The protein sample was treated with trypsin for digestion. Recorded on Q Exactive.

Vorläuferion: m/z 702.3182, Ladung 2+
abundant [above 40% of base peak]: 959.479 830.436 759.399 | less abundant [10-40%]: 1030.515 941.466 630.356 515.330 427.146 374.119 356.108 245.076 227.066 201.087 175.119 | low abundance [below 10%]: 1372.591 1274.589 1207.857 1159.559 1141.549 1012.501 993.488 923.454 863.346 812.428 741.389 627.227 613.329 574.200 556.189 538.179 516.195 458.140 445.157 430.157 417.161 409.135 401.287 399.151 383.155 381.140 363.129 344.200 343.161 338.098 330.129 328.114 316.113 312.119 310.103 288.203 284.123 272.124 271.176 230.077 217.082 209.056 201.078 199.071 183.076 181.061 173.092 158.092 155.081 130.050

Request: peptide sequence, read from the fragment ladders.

The precursor at m/z 702.3182, charge 2+, has a neutral mass of 1402.622 Da.

Beginning at water plus a proton (19.018), read the y ions from the C-terminus:
y1 175.119: +156.101 = R
y2 288.203: +113.084 = L/I
y3 401.287: +113.084 = L/I
y4 515.330: +114.043 = N
y5 630.356: +115.026 = D
y6 759.399: +129.043 = E
y7 830.436: +71.037 = A
y8 959.479: +129.043 = E
y9 1030.515: +71.036 = A
y10 1159.559: +129.044 = E
y11 1274.589: +115.030 = D
End of the y ladder to MH+: 129.04 = E

Start at 1.007 (a proton) and follow the b series from the N-terminus:
b2 245.076: +244.069 = perhaps D + E, or M(+15.99) + P (order unknown)
b3 374.119: +129.043 = E
b4 445.157: +71.038 = A
b5 574.200: +129.043 = E

The matching sequence is EDEAEAEDNLLR, which has a calculated mass of 1402.621 Da. Note that the steps do not separate L from I.

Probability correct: 99%
Ion assignments:
y1: 175.119
y2: 288.203
y3: 401.287
y4: 515.330
y5: 630.356
y6: 759.399
y7: 830.436
y8: 959.479
y9: 1030.515
y10: 1159.559
y11: 1274.589
b2: 245.076
b3: 374.119
b4: 445.157
b5: 574.200
y1-NH3: 158.092
y2-NH3: 271.176
y5-NH3: 613.329
y6-H2O: 741.389
y7-H2O: 812.428
y8-H2O: 941.466
y9-H2O: 1012.501
y10-H2O: 1141.549
b2-H2O: 227.066
b3-H2O: 356.108
b4-H2O: 427.146
b5-H2O: 556.189
b6-H2O: 627.227
a2: 217.082
a4: 417.161
internal EA-CO: 173.092
internal EA-H2O: 183.076
internal EA: 201.087
internal DN: 230.077
internal AEA: 272.124
internal EAE-H2O: 312.119
internal DEA: 316.113
internal EAE: 330.129
internal DNL: 343.161
internal AEDN: 430.157